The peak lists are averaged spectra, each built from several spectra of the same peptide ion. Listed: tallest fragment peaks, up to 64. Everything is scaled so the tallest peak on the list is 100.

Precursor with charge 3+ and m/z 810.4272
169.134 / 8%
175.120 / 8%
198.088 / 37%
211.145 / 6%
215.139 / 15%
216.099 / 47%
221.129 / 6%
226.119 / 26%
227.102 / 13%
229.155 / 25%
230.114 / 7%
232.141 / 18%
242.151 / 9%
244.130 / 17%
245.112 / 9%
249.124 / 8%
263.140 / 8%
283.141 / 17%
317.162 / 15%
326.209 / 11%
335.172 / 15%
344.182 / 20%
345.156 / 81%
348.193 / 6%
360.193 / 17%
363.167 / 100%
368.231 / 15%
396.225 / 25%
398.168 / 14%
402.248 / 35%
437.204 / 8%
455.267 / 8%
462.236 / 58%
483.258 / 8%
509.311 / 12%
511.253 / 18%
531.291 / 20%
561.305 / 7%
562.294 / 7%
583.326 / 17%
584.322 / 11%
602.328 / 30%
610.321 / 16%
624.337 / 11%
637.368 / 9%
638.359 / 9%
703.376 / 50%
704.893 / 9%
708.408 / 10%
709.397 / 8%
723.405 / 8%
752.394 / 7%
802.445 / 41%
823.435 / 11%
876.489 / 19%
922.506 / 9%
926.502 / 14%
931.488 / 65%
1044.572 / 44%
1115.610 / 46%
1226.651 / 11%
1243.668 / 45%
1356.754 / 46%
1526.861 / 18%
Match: ATF(no2)VVDPQGIIQAIEVTAEGIGR - 99%
Mods: nitration on F3
Theoretical neutral mass: 2428.2598 Da
Explained intensity: 43%
Source protein: Alkyl hydroperoxide reductase C (ahpC, P0AE08)
Protein positions: 121-143
Order not shown by the fragments: A1-D6, P7-Q8, G9-I10, G20-I21
Matched peaks: 175.120 [y1], 232.141 [y2], 283.141 [int. PQG], 396.225 [int. PQGI], 398.168 [int. DPQG], 402.248 [y4], 509.311 [int. PQGII], 531.291 [y5], 584.322 [y6-H2O], 602.328 [y6], 637.368 [int. PQGIIQ], 703.376 [y7], 802.445 [y8], 876.489 [y17++], 931.488 [y9], 1044.572 [y10], 1115.610 [y11], 1226.651 [y12-NH3], 1243.668 [y12], 1356.754 [y13], 1526.861 [y15]

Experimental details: Species sampled: Escherichia coli. Fragmented by HCD.